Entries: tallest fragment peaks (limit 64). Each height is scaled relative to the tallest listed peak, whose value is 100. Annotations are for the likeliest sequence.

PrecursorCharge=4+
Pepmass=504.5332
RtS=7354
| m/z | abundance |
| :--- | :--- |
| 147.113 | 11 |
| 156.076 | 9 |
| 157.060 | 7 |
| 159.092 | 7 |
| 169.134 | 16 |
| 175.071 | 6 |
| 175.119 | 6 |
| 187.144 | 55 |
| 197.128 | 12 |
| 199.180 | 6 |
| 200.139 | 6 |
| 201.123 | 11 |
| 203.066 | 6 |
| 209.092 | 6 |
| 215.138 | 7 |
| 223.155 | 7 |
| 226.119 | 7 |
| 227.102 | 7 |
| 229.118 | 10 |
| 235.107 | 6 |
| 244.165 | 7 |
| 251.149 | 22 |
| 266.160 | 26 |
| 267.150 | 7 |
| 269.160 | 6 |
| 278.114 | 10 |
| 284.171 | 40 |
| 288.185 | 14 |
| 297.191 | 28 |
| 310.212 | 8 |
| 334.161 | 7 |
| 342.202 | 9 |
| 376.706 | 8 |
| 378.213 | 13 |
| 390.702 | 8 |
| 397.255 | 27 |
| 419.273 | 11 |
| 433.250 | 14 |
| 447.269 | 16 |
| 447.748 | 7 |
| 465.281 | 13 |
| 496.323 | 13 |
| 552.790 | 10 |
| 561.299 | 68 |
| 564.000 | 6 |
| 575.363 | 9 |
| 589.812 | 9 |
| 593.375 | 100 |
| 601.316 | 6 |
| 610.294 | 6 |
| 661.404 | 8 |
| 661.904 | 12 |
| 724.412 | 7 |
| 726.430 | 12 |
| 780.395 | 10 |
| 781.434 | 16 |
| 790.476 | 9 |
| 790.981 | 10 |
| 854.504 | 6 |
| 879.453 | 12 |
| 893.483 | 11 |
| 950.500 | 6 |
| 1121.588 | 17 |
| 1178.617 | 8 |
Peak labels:
mz,ion
147.11,y1+ +K
284.17,y2+ +H
397.26,y3+ +L
496.32,y4+ +V
593.38,y5+ +P
297.19,y5++
724.41,y6+ +M
781.43,y7+ +G
610.29,b5+
334.16,b6++ +G
780.40,b7+ +L
390.70,b7++
893.48,b8+ +I
1121.59,b10+ +LD
561.30,b10++
266.16,y2-H2O+
226.12,b2-NH3+
552.79,b10-NH3++
169.13,internal-PV-CO
197.13,internal-PV
201.12,internal-LD-CO
223.16,internal-LH-CO
229.12,internal-LD
251.15,internal-LH
310.21,internal-PVL
342.20,internal-ILD
447.27,internal-PVLH
Match: NKETHGLILDIGMPVLHK
Chance of being right: 99%
Close rivals: none
Chemical formula: C90H151N25O25S
Calculated mass: 2014.1034 Da
Share of listed intensity explained: 59%
Bonds covered: 12 of 17
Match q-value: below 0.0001
From protein: Glutamine-dependent NAD(+) synthetase (QNS1, P38795)
Position in protein: 76-93
Protein's organism: Saccharomyces cerevisiae
Precursor neutral mass: 2014.104 Da
Order taken from the database: N1-H5, L9-D10

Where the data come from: Origin (species): Saccharomyces cerevisiae. The peptides result from digestion with trypsin. The experiment used Q Exactive as its mass spectrometer.